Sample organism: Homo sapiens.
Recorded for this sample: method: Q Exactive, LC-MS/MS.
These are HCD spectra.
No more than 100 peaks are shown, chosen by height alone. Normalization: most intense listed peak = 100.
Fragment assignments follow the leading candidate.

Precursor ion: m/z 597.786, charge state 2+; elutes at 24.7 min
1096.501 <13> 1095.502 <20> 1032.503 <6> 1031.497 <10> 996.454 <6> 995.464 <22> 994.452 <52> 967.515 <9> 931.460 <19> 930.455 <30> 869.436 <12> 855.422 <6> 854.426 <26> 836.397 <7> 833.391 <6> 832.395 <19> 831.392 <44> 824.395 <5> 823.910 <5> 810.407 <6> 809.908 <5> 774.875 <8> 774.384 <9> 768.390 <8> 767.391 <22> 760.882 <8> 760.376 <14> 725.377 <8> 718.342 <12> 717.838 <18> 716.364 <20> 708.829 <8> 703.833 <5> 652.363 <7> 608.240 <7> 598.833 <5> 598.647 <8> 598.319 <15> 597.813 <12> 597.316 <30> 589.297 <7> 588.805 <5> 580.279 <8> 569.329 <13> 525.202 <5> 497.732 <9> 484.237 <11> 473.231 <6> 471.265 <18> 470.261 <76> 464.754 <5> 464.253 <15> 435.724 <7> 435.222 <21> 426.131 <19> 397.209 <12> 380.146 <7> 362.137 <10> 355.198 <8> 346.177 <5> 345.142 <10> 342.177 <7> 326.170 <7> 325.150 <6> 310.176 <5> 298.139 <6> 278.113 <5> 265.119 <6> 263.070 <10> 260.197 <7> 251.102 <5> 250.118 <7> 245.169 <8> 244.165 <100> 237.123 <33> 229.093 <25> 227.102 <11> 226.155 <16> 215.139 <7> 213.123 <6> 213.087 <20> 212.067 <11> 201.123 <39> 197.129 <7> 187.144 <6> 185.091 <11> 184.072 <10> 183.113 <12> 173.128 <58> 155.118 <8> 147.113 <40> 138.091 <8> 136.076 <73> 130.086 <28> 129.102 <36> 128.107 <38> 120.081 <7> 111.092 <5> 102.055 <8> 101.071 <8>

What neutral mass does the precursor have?
1193.557 Da, where the mass equals 2 times (m/z − 1.00728).

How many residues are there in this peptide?
Its length is 10 residues.

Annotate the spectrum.
244.17 is y2 | 470.26 is y4 | 136.08 is imm Y | 173.13 is a2 | 994.45 is y8 | 831.39 is y7 | 147.11 is y1 | 201.12 is b2 | 129.10 is y1-H2O | 237.12 is internal TY-CO | 930.46 is y8-CH4SO | 130.09 is y1-NH3 | 995.46 is y8 iso1 | 767.39 is y7-CH4SO | 716.36 is y6 | 1095.50 is y9 | 832.40 is y7 iso1 | 931.46 is y8-CH4SO iso1 | 426.13 is internal YDM[+15.9949] | 471.27 is y4 iso1 | 226.16 is y2-H2O | 569.33 is y5 | 1096.50 is y9 iso1 | 183.11 is b2-H2O | 227.10 is internal PE | 1031.50 is y9-CH4SO | 362.14 is internal DM[+15.9949]V | 263.07 is internal DM[+15.9949] | 497.73 is y8++ | 355.20 is y3-H2O | 245.17 is y2 iso1 | 768.39 is y7-CH4SO iso1 | 102.06 is imm E | 197.13 is internal VP | 380.15 is internal TYD | 608.24 is b5-H2O | 652.36 is y6-CH4SO | 326.17 is internal VPE | 265.12 is internal TY | 1032.50 is y9-CH4SO iso1 | 833.39 is y7 iso2 | 525.20 is internal YDM[+15.9949]V | 346.18 is b3-H2O

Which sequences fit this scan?
- VTYDM[+15.9949]VPEPK (90%)

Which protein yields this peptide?
Cytochrome c oxidase subunit 5A, mitochondrial (COX5A, P20674), residues 78 to 87.

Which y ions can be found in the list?
y1, y2, y4, y5, y6, y7, y8 and y9.

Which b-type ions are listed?
b2.